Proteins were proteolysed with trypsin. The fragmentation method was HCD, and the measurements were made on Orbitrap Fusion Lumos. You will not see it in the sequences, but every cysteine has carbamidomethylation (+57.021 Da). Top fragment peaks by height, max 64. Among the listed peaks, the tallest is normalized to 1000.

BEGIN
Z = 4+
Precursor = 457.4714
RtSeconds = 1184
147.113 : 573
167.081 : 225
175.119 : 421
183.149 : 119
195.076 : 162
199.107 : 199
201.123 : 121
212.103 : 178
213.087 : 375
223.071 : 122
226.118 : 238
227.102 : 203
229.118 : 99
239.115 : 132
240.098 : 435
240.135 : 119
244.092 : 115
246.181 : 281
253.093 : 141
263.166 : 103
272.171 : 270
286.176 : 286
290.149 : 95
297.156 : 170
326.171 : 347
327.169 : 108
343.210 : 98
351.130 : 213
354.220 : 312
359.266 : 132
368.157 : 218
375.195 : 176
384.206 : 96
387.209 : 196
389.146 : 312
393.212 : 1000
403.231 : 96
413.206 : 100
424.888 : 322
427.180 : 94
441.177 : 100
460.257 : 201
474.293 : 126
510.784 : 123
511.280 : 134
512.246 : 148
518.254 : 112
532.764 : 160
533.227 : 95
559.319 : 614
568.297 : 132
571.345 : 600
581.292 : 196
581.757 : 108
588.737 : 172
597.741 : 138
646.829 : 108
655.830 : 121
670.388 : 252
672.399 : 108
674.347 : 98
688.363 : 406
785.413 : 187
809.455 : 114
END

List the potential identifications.
EQQMDEKEHTPDIVK
ID confidence: 99%
Could also be: -

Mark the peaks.
  147.113 y(1)
  246.181 y(2)
  359.266 y(3)
  474.293 y(4)
  571.345 y(5)
  286.176 y(5)²⁺
  672.399 y(6)
  809.455 y(7)
  655.830 y(11)²⁺
  646.829 y(11)-H2O²⁺
  240.098 b(2)-H2O
  368.157 b(3)-H2O
  326.171 int PDI

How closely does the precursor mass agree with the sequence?
Expected m/z 457.4702; deviation +2.7 ppm.

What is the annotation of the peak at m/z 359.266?
m/z 359.266, ion y(3), the last 3 residues (IVK), charge 1+.